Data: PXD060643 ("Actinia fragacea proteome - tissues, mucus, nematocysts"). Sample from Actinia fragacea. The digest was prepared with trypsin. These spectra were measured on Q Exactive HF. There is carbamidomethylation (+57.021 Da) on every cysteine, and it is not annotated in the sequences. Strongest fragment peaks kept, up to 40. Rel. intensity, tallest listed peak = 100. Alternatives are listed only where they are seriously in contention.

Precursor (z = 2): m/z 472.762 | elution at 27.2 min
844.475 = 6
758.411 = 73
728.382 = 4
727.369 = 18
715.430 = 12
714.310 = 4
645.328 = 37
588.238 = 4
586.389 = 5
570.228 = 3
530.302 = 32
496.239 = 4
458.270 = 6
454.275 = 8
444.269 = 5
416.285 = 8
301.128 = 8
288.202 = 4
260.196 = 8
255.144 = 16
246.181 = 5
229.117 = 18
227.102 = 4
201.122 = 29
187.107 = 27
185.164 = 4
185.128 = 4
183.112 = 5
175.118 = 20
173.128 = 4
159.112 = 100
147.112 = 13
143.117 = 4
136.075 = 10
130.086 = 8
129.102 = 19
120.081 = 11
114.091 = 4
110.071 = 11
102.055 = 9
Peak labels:
159.112  a2
175.118  y1
187.107  b2
288.202  y2
530.302  y4
645.328  y5
758.411  y6
Putative peptide: SVLDNQLR
Assignment confidence: 0.98
Calculated monoisotopic mass: 943.5087 Da; Matched intensity: 51%; Protein: Early endosome antigen 1-like (LOC116305142, A0A6P8IUA8); Location: 619-626; Precursor neutral mass: 943.509 Da; Residues whose order the peaks leave open: S1-V2, N5-Q6
Further peaks fit a co-eluting peptide: VEEAVGVLK (2+, m/z 472.28): y1 147.112, b2 229.117, y2 260.196, y4 416.285, y6 586.389, y7 715.430, y8 844.475